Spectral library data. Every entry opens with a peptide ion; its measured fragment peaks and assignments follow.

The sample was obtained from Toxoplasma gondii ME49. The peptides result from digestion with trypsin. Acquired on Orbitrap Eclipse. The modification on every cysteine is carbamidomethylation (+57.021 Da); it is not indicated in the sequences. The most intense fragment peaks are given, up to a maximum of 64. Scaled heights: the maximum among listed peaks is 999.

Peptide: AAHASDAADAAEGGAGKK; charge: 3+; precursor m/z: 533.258
102.055   74 [imm E],
110.071   168 [imm H],
115.086   91 [a2],
129.102   632 [y1-H2O],
130.086   70 [y1-NH3],
143.081   78 [b2],
147.113   110 [y1],
159.076   122 [int AS],
173.092   66 [int AE-CO],
175.119   115,
181.496   83,
186.124   242 [int GK],
187.071   215 [int DA],
201.087   92 [int AE],
209.103   85 [int AH],
257.198   128 [y2-H2O],
258.109   109 [int DAA],
280.141   231 [b3],
288.203   889,
298.641   81,
312.642   65 [b7(2+)],
314.675   198 [y7-H2O(2+)],
332.229   113 [y3],
348.160   121 [b8(2+)],
351.178   123 [b4],
359.198   112 [y8(2+)],
394.719   112 [y9(2+)],
405.674   426 [b9(2+)],
441.193   164 [b10(2+)],
452.231   90 [y10(2+)],
460.290   150 [y5],
469.261   207,
482.202   75,
485.902   72 [y16(3+)],
486.235   115 [y16(3+) isotope],
517.311   999 [y6],
524.792   228,
531.327   123,
553.238   261 [b6],
589.298   98,
596.284   63 [a7],
606.266   63 [b7-H2O],
624.276   737 [b7],
628.343   204 [y7-H2O],
632.307   80,
646.354   942 [y7],
660.324   123,
668.266   135,
695.312   333 [b8],
699.373   76,
717.391   686 [y8],
735.933   71,
739.305   93,
760.404   122,
775.357   66,
778.409   338,
788.428   293 [y9],
792.344   68,
809.418   637,
810.343   916 [b9],
881.378   406 [b10],
903.455   247 [y10],
937.510   284,
952.416   139 [b11]
Est. probability: 99%

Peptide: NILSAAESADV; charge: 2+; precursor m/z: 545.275
84.081   53,
86.096   414 [imm L/I],
88.039   85 [imm D],
110.071   89,
118.086   412 [y1],
120.080   141,
129.102   86,
136.075   151,
141.102   131,
155.118   81,
159.076   121,
159.090   68,
169.097   141,
173.092   70,
175.119   124,
183.148   65,
187.071   95,
187.107   215,
198.075   63,
200.139   754 [a2],
201.087   89,
211.143   69,
213.089   68,
215.101   110 [y2-H2O],
223.155   52,
228.134   387 [b2],
233.113   564 [y2],
249.159   206,
254.150   79,
269.161   279,
270.109   85,
274.102   161 [int SAD],
277.154   71,
328.114   226,
341.146   61,
341.219   201 [b3],
343.199   71 [int LSAA],
352.197   65,
359.155   93 [int SAAE],
368.193   109,
369.224   284,
374.209   65,
384.695   78,
391.179   65 [y4],
403.140   60,
406.132   57,
410.240   88 [b4-H2O],
412.222   58,
428.250   83 [b4],
440.264   99,
481.278   164 [b5-H2O],
482.258   56 [b5-NH3],
494.188   96,
499.217   61,
537.315   999,
538.242   84,
553.297   88 [b6-NH3],
570.323   130 [b6],
583.275   63,
586.330   57,
699.366   95 [b7],
704.320   97,
768.387   77 [b8-H2O],
820.460   57
Est. probability: 99%